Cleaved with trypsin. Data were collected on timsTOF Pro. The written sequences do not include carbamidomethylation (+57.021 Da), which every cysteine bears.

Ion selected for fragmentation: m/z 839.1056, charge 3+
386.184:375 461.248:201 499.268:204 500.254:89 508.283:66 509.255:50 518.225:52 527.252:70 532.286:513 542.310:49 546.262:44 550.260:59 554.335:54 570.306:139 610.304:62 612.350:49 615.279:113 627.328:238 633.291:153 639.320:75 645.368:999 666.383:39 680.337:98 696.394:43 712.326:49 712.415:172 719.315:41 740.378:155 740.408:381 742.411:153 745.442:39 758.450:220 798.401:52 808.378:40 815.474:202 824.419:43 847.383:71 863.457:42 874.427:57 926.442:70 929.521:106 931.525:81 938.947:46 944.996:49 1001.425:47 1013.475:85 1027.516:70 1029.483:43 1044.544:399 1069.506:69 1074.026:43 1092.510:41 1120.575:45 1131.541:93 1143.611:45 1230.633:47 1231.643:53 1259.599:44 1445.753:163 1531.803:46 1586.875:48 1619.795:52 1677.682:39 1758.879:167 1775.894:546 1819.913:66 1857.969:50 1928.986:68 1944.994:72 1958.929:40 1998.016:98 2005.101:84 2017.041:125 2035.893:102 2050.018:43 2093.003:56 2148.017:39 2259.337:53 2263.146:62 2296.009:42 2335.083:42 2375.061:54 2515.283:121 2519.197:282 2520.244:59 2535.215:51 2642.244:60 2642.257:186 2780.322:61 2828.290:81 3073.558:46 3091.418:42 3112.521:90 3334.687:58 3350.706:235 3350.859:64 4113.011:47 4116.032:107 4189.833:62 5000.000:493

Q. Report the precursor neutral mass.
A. Evaluating 3 × (m/z − 1.00728) gives 2514.295 Da.

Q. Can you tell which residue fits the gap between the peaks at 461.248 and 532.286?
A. The two peaks differ by 71.038; this matches alanine (A), residue mass 71.037.

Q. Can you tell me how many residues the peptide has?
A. Residue count: 24.

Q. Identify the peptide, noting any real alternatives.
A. AWQIAGLPVDSFSVDNGIIATNAR
Confidence: near certain

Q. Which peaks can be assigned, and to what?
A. 645.368 [y(6)]; 1775.894 [y(17)]; 532.286 [y(5)]; 1044.544 [y(10)]; 740.408 [b(7)]; 386.184 [b(3)]; 627.328 [b(6)]; 758.450 [y(7)]; 499.268 [b(4)]; 815.474 [y(8)]; 461.248 [y(4)]; 712.415 [a(7)]; 1758.879 [y(17)-NH3]; 633.291 [internal-PVDSFS]; 570.306 [b(5)]; 2017.041 [y(20)]; 929.521 [y(9)]; 1027.516 [y(10)-NH3]; 1928.986 [y(19)-NH3]; 610.304 [b(6)-NH3]; 1231.643 [y(12) 13C]; 944.996 [y(18)(2+)]; 542.310 [a(5)]; 1230.633 [y(12)]; 1120.575 [b(11)-H2O]; 1143.611 [y(11)]

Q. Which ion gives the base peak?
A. m/z 645.368 = y(6); the last 6 residues (IATNAR), charge 1+.

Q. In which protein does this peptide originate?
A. Dynein axonemal heavy chain 7 (XAT740_LOCUS21784, A0A814TYZ7, Adineta ricciae), residues 3031 to 3054; number of other genes with the same peptide: 9.

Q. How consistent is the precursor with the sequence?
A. +3.3 ppm, based on a calculated m/z of 839.1028.